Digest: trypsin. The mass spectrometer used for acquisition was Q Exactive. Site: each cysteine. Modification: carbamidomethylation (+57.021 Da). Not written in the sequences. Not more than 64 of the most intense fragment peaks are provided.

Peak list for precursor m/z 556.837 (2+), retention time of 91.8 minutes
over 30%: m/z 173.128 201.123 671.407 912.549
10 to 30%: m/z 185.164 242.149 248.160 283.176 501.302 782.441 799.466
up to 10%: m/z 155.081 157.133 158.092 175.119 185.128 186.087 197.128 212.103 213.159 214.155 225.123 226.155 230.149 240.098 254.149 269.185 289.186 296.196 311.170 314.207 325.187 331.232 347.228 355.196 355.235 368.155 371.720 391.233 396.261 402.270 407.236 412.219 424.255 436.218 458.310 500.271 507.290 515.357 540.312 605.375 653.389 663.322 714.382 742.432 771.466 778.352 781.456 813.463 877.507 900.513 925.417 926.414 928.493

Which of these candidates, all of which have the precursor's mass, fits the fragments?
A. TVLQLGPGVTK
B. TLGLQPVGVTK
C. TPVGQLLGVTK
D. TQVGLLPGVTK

Answer: A

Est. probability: 0.99
Fragment assignments: 248.160 = y2 | 347.228 = y3 | 501.302 = y5 | 671.407 = y7 | 799.466 = y8 | 912.549 = y9 | 201.123 = b2 | 314.207 = b3 | 230.149 = y2-H2O | 242.149 = y5-H2O++ | 540.312 = y6-H2O | 781.456 = y8-H2O | 782.441 = y8-NH3 | 391.233 = y8-H2O++ | 296.196 = b3-H2O | 424.255 = b4-H2O | 173.128 = a2 | 155.081 = internal GP | 185.164 = internal VL-CO | 212.103 = internal GPG | 213.159 = internal VL | 254.149 = internal PGV | 311.170 = internal GPGV | 325.187 = internal LGPG | 355.196 = internal PGVT | 355.235 = internal LQL